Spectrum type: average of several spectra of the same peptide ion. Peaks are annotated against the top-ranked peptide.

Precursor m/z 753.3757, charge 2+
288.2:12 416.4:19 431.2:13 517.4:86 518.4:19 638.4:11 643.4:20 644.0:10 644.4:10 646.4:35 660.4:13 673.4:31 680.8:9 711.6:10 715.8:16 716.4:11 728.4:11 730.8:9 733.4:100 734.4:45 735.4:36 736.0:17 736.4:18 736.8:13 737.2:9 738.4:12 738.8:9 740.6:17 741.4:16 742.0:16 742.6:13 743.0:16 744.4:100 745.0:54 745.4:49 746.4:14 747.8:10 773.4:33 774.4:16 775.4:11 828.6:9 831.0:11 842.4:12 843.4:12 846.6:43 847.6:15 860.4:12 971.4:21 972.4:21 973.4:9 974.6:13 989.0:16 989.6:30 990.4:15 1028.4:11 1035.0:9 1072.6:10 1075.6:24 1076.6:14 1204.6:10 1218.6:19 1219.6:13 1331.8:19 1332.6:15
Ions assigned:
288.2: y(2)
416.4: y(3)
517.4: y(4)
646.4: y(5)
733.4: y(6)
846.6: y(7)
974.6: y(8)
1075.6: y(9)
1204.6: y(10)
431.2: b(4)
660.4: b(6)
773.4: b(7)
860.4: b(8)
989.6: b(9)
1218.6: b(11)
1331.8: b(12)
716.4: y(6)-17
842.4: b(8)-18
971.4: b(9)-18
972.4: b(9)-17
1072.6: b(10)-18
643.4: b(6)-17 or y(11)-18^2+
744.4: p-18^2+
518.4: y(4) 13C
734.4: y(6) 13C
774.4: b(7) 13C
847.6: y(7) 13C
973.4: b(9)-17 13C
990.4: b(9) 13C
1076.6: y(9) 13C
1219.6: b(11) 13C
Best candidate: SDVETQLSETQLR
Confidence in the match: confident, 99%
Could also be: none in contention
Mods: none; Chemical formula: C61H104N18O26; Share of listed intensity explained: 61%

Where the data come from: This one is from Danio rerio. Fragmentation was carried out by CID. The fragment scans are low resolution (about ±0.5 m/z).